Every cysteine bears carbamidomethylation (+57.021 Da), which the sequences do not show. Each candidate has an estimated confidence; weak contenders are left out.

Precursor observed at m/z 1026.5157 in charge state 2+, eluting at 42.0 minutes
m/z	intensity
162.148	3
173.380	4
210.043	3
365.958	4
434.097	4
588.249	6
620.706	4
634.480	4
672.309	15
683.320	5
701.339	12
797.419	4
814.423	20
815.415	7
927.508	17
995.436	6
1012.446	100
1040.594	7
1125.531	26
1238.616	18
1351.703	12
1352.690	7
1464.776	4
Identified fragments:
m/z 672.309: y(6)
m/z 1012.446: y(9)
m/z 1125.531: y(10)
m/z 1238.616: y(11)
m/z 1351.703: y(12)
m/z 1464.776: y(13)
m/z 797.419: y(14)++
m/z 588.249: b(5)
m/z 701.339: b(6)
m/z 814.423: b(7)
m/z 927.508: b(8)
m/z 1040.594: b(9)
Call: TDELEILLLPQDPNDGRN, probability 0.90
Error: -0.1 ppm; Taxon: Ferrimicrobium acidiphilum; Precursor neutral mass: 2051.017 Da

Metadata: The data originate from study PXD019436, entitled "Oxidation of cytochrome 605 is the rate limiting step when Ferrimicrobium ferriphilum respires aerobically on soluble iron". Organism(s): Ferrimicrobium acidiphilum DSM 19497. Sample details: strain: DSM 19497; material: cells. Cleaved with trypsin. Peptides were fragmented with HCD and the spectra were recorded on Orbitrap Fusion.